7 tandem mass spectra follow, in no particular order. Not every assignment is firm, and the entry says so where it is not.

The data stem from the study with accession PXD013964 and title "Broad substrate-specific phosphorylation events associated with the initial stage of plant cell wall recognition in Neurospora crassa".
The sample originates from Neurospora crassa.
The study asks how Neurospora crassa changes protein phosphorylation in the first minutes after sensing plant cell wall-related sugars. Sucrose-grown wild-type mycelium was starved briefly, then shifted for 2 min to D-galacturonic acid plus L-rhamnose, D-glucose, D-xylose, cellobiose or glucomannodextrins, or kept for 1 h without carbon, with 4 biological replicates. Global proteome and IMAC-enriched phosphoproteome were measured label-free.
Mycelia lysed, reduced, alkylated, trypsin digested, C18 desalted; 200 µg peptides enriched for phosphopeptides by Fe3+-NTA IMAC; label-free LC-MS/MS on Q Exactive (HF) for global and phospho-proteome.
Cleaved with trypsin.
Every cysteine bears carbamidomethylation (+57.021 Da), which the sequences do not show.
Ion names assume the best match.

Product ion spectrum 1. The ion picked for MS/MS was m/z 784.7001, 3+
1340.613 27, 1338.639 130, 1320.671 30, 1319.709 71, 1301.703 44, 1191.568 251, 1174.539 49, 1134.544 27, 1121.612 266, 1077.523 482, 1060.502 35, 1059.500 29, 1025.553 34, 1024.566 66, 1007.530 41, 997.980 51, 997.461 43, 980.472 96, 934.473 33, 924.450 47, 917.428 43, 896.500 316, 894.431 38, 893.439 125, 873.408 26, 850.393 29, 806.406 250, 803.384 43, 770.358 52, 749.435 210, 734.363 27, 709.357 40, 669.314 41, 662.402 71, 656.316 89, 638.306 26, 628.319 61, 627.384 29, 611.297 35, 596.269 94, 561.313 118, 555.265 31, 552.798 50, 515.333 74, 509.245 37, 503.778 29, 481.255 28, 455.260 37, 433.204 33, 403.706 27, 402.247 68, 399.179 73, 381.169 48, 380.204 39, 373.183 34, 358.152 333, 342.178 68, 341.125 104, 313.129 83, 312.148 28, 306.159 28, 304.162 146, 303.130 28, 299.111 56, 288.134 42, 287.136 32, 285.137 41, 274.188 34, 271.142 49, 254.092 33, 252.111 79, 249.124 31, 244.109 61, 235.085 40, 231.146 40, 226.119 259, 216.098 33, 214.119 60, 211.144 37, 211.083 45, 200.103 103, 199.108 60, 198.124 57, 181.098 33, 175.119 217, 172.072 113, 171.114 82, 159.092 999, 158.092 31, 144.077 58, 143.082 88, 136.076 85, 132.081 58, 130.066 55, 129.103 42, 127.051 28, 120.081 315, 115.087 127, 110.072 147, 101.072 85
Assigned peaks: immonium H (110.072) | immonium F (120.081) | immonium Y (136.076) | a2 (144.077) | y1-17 (158.092) | immonium W (159.092) | b2 (172.072) | y1 (175.119) | int PL (211.144) | int VN (214.119) | int GW (244.109) | int FT (249.124) | int NH (252.111) | int GVN (271.142) | int HF (285.137) | y2-17 (287.136) | y2 (304.162) | b3-17 (341.125) | b3 (358.152) | int NHF (399.179) | y6^2+ (403.706) | y3 (433.204) | y4 (596.269) | y5 (709.357) | y6 (806.406) | y7 (893.439) | y8 (980.472) | y9-17 (1060.502) | y9 (1077.523) | y10-17 (1174.539) | y10 (1191.568) | y11 (1338.639)
Suggested sequence: NGWFTGVNHFNPSSPLYEER isolated at M+1 (prob. 0.98)

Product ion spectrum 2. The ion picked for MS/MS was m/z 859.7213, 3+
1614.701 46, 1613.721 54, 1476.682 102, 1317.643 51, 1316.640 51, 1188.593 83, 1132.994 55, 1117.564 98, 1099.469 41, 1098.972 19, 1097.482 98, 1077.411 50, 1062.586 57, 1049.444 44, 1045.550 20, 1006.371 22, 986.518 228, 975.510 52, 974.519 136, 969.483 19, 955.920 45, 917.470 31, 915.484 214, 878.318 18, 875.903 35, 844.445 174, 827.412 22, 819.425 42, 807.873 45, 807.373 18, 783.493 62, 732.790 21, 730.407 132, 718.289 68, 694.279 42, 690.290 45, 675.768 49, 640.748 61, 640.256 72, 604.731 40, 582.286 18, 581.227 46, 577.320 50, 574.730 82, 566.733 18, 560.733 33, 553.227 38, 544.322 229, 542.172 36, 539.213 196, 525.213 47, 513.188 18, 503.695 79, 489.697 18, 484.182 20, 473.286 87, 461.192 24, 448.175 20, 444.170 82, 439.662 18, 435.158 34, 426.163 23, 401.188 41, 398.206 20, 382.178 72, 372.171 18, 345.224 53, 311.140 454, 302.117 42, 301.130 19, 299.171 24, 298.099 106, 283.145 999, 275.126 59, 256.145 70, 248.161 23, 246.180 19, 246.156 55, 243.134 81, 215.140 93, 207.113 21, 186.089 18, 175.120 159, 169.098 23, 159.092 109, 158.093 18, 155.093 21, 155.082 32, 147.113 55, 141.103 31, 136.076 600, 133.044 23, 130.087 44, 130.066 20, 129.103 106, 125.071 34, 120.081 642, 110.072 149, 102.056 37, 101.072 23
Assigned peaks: immonium Q (101.072) | immonium H (110.072) | immonium F (120.081) | immonium C(cam) (133.044) | immonium Y (136.076) | int AP-28 (141.103) | y1-17 (158.093) | immonium W (159.092) | int AP (169.098) | y1 (175.120) | int AN (186.089) | y2 (246.156) | int HH (275.126) | a2 (283.145) | int CH (298.099) | int AQV (299.171) | int NW (301.130) | b2 (311.140) | y3 (345.224) | b3 (382.178) | int CHH (435.158) | int PWC (444.170) | y4 (473.286) | y5 (544.322) | int PWCH (581.227) | b10^2+ (694.279) | int PWCHH (718.289) | y6 (730.407) | y14^2+ (807.373) | y14^2+ M+1 (807.873) | y7-17 (827.412) | y7 (844.445) | y15^2+ (875.903) | int PWCHHC (878.318) | y8 (915.484) | y16^2+ (955.920) | y9-17 (969.483) | y9 (986.518) | y18^2+ (1097.482) | b8 (1099.469) | y10 (1117.564) | y19^2+ (1132.994) | y11 (1188.593) | y12 (1316.640) | y12 M+1 (1317.643) | y13 (1476.682) | y14 (1613.721)
Suggested sequence: FYAPWCHHCQAMAANWAQVAR isolated at M+2 (prob. 0.99)

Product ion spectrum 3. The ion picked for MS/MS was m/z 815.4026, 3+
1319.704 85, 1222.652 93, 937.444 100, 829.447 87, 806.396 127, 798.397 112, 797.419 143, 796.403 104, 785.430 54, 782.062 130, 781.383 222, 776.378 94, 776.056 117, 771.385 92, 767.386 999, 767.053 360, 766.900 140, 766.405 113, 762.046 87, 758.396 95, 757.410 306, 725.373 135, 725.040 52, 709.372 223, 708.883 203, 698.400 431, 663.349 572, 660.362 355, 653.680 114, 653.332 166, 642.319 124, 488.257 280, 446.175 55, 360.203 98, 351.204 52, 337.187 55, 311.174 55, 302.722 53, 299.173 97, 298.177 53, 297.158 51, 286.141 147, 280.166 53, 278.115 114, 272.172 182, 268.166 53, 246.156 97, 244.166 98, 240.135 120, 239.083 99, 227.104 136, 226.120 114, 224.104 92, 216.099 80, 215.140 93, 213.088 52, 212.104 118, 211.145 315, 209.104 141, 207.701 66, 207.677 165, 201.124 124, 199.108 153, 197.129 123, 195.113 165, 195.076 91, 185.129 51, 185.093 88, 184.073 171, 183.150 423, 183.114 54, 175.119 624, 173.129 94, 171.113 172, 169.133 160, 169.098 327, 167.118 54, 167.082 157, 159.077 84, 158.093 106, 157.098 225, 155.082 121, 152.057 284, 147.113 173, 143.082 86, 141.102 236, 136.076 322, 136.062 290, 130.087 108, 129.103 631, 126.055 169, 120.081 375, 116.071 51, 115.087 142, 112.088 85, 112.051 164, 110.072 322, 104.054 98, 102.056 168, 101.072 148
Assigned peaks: immonium E (102.056) | immonium M (104.054) | immonium R-17 (112.088) | a2 (129.103) | b2 (157.098) | y1-17 (158.093) | y1 (175.119) | int PLG (268.166) | int LSP-18 (280.166) | b3 (286.141) | int LSP (298.177) | int NAI (299.173) | y4 (360.203) | y6 (488.257) | y15-98^2+ (660.362) | y8 (698.400) | y16-98^2+ (708.883) | y17-98^2+ (757.410) | y9 (785.430) | y17^2+ (806.396) | y14-98 (1222.652) | y15-98 (1319.704)
Suggested sequence: GVEM[Oxidation]NAITPPPPSS[Phospho]ALSPLGAAGGR isolated at M+1 (prob. 0.15); GVEM[Oxidation]NAITPPPPSSALS[Phospho]PLGAAGGR isolated at M+1 (prob. 0.05); GVEM[Oxidation]NAITPPPPS[Phospho]SALSPLGAAGGR isolated at M+1 (prob. 0.05); something unlisted (prob. 0.75)

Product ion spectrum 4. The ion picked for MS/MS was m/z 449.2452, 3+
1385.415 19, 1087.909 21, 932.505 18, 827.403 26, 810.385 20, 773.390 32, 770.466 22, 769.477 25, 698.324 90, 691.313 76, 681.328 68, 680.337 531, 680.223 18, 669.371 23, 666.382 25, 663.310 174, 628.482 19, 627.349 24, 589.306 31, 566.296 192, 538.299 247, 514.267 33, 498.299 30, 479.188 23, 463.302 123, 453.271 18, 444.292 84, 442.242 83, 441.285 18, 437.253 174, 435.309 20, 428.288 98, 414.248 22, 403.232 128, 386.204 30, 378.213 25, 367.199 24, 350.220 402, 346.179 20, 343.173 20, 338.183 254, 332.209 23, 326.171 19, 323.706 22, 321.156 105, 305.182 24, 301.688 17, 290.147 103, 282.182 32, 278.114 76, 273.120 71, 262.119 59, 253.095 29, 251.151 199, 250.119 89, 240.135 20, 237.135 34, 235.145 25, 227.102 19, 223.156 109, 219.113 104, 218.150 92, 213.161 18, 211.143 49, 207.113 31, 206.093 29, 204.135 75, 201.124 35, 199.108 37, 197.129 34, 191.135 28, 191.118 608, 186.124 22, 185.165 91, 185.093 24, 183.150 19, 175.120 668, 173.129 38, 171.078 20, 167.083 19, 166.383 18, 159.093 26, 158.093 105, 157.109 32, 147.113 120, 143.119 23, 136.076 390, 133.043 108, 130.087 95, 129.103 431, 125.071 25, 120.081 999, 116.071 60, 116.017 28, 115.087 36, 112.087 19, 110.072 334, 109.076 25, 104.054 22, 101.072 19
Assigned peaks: immonium H (110.072) | immonium R-17 (112.087) | immonium C(cam) (133.043) | immonium Y (136.076) | y1-18 (157.109) | y1-17 (158.093) | y1 (175.120) | a2 (185.165) | b2 (213.161) | y2-17 (321.156) | b3-18 (332.209) | y2 (338.183) | b3 (350.220) | a4 (435.309) | y3 (437.253) | b4 (463.302) | y4 (538.299) | y5 (698.324)
Suggested sequence: LVHLPSCTVYR isolated at M+1 (prob. 0.99)

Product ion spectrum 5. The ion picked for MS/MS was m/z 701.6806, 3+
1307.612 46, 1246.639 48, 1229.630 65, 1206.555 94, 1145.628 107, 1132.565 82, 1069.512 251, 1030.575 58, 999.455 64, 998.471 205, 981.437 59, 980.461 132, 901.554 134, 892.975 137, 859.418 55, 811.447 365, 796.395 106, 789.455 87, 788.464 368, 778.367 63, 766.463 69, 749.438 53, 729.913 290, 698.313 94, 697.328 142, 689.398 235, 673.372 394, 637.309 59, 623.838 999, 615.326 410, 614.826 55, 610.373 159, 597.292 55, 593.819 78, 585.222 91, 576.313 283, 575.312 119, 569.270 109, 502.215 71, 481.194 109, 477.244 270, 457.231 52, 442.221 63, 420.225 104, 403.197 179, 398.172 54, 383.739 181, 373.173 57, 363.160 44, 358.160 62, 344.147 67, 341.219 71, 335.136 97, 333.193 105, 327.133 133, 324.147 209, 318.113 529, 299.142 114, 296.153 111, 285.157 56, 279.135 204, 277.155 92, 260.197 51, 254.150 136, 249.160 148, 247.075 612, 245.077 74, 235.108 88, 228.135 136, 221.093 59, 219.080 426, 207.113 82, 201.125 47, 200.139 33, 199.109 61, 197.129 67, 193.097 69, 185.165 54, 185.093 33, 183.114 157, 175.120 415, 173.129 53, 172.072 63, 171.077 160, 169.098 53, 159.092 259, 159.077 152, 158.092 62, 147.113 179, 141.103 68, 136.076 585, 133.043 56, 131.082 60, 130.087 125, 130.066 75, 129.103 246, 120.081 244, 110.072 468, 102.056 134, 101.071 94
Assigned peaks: immonium Y (136.076) | y1-17 (158.092) | y1 (175.120) | a2 (219.080) | b2 (247.075) | b3 (318.113) | y7^2+ (383.739) | int AYY (398.172) | y11^2+ (575.312) | y6 (610.373) | y12-17^2+ (615.326) | y12^2+ (623.838) | int PPNGDR (637.309) | y13^2+ (673.372) | y14^2+ (729.913) | y7-17 (749.438) | y7 (766.463) | y15^2+ (811.447) | y16^2+ (892.975)
Suggested sequence: DMAYYIVPPNGDRPLGPAR isolated at M+1 (prob. 0.90)

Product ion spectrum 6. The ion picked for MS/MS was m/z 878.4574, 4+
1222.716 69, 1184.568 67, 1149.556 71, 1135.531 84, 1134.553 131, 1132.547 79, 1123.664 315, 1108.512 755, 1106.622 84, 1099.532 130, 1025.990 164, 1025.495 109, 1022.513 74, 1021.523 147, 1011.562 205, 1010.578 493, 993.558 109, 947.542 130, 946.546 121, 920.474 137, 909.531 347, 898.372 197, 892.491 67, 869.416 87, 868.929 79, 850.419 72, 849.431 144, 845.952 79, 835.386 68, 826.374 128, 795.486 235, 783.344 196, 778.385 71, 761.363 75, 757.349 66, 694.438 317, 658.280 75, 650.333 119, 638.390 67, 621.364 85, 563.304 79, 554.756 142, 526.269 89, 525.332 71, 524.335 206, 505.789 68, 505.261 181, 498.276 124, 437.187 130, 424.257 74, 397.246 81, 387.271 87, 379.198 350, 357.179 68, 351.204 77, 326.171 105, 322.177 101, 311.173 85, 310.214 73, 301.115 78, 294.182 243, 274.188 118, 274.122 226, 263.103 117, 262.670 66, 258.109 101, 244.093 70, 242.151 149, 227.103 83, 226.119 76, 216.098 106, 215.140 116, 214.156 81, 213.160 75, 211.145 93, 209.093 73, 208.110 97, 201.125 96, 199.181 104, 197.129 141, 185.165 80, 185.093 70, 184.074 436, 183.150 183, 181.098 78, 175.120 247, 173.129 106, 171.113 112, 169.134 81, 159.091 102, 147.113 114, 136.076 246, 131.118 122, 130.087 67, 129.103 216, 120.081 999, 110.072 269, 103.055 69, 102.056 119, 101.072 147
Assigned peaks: a1 (101.072) | immonium E (102.056) | immonium H (110.072) | immonium F (120.081) | int LG (171.113) | y1 (175.120) | int PL-28 (183.150) | int PS (185.093) | int VL-28 (185.165) | int LT-18 (197.129) | b2-18 (208.110) | b2-17 (209.093) | int PL (211.145) | int VL (213.160) | int LT (215.140) | int TN (216.098) | b2 (226.119) | int NE (244.093) | y4^2+ (262.670) | int FD (263.103) | y2 (274.188) | int GNE (301.115) | b3-17 (322.177) | int NEL (357.179) | b4-17 (379.198) | y3 (387.271) | y9^2+ (505.789) | y4 (524.335) | b5-17 (526.269) | y12-18^2+ (638.390) | y6 (694.438) | y7 (795.486) | b8-17 (826.374) | b16-18^2+ (868.929) | b16-17^2+ (869.416) | y8 (909.531) | y9-17 (993.558) | y9 (1010.578) | b19-18^2+ (1025.495) | b19-17^2+ (1025.990) | y10-17 (1106.622) | y10 (1123.664) | b21-18^2+ (1134.553) | b22-17^2+ (1184.568) | y11 (1222.716)
Suggested sequence: QPLGFGNELAVQFDHTPSEFAVLTNTGIHIVR isolated at M+3 (prob. 0.70); QPLGFGN[Deamidated]ELAVQFDHTPSEFAVLTNTGIHIVR isolated at M+2 (prob. 0.10); something unlisted (prob. 0.20)

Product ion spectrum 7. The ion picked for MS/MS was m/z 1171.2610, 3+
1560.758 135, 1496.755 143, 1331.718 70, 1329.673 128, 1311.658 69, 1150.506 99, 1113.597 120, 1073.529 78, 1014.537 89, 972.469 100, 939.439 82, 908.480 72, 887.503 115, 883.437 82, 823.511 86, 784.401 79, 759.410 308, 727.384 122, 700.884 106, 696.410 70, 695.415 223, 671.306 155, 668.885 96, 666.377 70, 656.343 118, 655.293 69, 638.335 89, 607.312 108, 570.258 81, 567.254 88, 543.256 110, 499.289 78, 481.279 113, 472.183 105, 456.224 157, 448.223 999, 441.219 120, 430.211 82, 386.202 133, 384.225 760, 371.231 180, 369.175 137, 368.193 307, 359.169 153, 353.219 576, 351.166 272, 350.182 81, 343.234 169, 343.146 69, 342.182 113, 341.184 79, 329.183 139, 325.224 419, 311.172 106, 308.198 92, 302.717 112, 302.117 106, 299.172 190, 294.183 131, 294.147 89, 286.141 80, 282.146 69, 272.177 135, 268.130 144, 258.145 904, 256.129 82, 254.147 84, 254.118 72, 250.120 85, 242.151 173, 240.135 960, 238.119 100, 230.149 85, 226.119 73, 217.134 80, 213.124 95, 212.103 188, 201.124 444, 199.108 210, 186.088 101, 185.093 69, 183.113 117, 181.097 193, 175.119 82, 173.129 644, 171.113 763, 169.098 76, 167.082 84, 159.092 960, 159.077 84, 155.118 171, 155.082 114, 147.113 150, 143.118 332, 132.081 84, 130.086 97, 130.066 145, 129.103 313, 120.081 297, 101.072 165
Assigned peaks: immonium Q (101.072) | immonium F (120.081) | y1-18 (129.103) | y1-17 (130.086) | a2 (143.118) | y1 (147.113) | b2 (171.113) | a3 (230.149) | b3-18 (240.135) | b3 (258.145) | y2 (294.147) | int PGM[Oxidation] (302.117) | int SIQ-18 (311.172) | int SIQ (329.183) | int PPF (342.182) | a4 (343.234) | y3 (351.166) | b4-18 (353.219) | int PFN (359.169) | b4 (371.231) | y4-64 (384.225) | int NSLA (386.202) | y4-18 (430.211) | y4 (448.223) | int PPFN (456.224) | b5-18 (481.279) | b5 (499.289) | int PPFNS (543.256) | int PPFNSL (656.343) | y12^2+ (666.377) | y13-98^2+ (700.884) | y7 (759.410) | y8 (887.503)
Suggested sequence: GLSIQPPFNSLASSLVSEPSS[Phospho]PSFIKPTIPGM[Oxidation]K isolated at M+2 (prob. 0.70); GLSIQPPFNSLASSLVSEPS[Phospho]SPSFIKPTIPGM[Oxidation]K isolated at M+2 (prob. 0.05); something unlisted (prob. 0.25)